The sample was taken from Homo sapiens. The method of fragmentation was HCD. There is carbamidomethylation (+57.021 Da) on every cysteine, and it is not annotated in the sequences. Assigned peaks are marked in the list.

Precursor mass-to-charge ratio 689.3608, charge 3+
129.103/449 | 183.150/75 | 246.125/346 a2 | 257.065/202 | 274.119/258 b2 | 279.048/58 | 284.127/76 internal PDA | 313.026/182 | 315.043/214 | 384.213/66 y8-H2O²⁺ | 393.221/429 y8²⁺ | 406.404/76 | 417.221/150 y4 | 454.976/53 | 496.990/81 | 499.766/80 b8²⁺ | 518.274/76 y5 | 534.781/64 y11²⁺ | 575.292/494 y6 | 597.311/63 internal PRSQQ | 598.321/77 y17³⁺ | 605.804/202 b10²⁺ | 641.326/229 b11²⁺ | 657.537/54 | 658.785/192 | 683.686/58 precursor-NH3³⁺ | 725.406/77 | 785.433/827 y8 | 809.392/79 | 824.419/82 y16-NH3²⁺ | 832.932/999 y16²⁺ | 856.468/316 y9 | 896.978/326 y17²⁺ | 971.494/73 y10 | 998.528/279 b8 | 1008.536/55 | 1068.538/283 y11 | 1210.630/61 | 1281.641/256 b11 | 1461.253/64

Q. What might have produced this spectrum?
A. SWKPRSQQPDAPLGTGANR
Assignment confidence: 0.99